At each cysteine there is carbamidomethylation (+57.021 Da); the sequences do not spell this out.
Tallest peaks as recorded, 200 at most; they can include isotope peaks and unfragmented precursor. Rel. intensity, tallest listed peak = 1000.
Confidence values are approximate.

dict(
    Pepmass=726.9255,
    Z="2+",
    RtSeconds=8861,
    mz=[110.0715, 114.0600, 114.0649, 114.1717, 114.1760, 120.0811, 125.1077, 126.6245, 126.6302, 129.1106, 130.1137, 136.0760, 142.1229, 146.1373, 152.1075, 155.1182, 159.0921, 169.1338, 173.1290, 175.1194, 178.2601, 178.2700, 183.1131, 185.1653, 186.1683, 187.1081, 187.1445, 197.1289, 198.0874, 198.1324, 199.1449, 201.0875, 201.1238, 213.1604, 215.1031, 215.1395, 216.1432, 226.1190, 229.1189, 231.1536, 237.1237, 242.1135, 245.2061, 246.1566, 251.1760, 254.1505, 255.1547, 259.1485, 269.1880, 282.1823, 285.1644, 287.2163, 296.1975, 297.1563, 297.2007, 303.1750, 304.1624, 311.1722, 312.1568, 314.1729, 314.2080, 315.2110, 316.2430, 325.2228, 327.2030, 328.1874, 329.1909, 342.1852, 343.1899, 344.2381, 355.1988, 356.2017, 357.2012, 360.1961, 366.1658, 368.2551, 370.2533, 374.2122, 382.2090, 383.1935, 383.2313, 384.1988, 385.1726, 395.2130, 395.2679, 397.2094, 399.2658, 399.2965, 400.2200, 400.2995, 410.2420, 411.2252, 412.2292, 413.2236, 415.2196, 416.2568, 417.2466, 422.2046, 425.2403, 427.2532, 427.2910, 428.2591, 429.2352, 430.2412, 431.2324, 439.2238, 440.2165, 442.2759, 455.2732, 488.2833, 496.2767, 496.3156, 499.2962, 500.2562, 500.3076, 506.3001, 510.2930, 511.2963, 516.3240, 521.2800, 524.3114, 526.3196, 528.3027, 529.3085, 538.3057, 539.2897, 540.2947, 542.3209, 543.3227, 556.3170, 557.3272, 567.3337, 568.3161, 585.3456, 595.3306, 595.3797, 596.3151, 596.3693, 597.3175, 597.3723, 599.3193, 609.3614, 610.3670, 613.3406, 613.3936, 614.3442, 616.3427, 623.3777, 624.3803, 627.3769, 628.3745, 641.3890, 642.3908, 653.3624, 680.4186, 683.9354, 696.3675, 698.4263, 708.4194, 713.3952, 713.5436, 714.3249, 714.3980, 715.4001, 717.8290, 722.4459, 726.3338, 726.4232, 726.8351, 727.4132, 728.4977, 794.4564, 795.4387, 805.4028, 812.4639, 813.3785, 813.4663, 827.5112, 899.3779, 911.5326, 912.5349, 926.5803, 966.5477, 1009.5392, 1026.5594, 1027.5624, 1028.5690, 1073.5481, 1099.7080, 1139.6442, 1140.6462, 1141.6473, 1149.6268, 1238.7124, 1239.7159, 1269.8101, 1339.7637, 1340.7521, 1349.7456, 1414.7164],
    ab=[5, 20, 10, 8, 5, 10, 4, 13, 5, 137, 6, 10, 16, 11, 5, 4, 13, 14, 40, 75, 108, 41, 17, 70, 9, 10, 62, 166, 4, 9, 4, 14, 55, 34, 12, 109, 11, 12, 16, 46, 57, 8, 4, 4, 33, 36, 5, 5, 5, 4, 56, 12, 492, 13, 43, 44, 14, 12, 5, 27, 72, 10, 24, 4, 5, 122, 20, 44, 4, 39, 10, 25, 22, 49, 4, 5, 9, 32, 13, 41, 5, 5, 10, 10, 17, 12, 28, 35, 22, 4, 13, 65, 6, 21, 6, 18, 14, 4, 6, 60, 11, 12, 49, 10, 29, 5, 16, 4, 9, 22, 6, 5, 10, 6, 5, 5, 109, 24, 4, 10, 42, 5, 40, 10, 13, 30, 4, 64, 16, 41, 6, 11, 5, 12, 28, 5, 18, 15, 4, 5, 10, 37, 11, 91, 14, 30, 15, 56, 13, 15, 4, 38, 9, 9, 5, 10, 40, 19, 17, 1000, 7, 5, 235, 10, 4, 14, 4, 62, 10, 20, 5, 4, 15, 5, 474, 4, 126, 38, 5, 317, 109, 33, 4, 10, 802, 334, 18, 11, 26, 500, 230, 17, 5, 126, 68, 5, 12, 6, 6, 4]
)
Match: LTVIDVVPQAIER
Confidence: very strong, 99%
Other candidates: n/a
Formula: C65H113N17O20
Monoisotopic mass: 1451.8348 Da
Taxon: Rhizobium etli
Measured neutral mass: 1451.836 Da
Order not fixed by the main ion series: none
Fragment matches:
173.13,int(TV-CO)
175.12,y1
183.11,int(TV-H2O)
185.17,int(VI-CO)
186.17,int(VI-CO) iso1
187.11,int(DV-CO)
187.14,a2
197.13,b2-H2O
198.13,b2-H2O iso1
199.14,int(VV)
201.12,int(TV)
213.16,int(VI)
215.10,int(DV)
215.14,b2
216.14,b2 iso1
226.12,int(PQ)
229.12,int(ID)
296.20,b3-H2O
297.16,int(PQA)
297.20,b3-H2O iso1
304.16,y2
314.17,int(DVV)
314.21,b3
315.21,b3 iso1
328.19,int(VID)
329.19,int(VID) iso1
399.30,a4
400.22,y3-NH3
400.30,a4 iso1
410.24,int(PQAI)
411.23,int(DVVP)
412.23,int(DVVP) iso1
417.25,y3
427.25,int(VIDV)
427.29,b4
428.26,int(VIDV) iso1
429.24,int(TVID)
430.24,int(TVID) iso1
488.28,y4
524.31,b5-H2O
542.32,b5
543.32,b5 iso1
599.32,y5-NH3
613.39,a6
616.34,y5
623.38,b6-H2O
624.38,b6-H2O iso1
641.39,b6
642.39,b6 iso1
696.37,y6-NH3
713.40,y6
714.40,y6 iso1
715.40,y6 iso2
722.45,b7-H2O
794.46,y7-H2O
795.44,y7-NH3
812.46,y7
813.47,y7 iso1
911.53,y8
912.53,y8 iso1
1009.54,y9-NH3
1026.56,y9
1027.56,y9 iso1
1028.57,y9 iso2
1139.64,y10
1140.65,y10 iso1
1141.65,y10 iso2
1238.71,y11
1239.72,y11 iso1
1339.76,y12

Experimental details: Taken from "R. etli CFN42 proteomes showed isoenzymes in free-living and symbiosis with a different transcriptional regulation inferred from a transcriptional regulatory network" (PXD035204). Organism of origin: Rhizobium etli CFN 42. Sample conditions: strain: CFN42; material: free-living cells; setting: free-living culture; time: 6 h growth; medium: minimal medium with ammonium chloride and succinate. Cleaved with trypsin. Spectra from LTQ, fragmentation method HCD.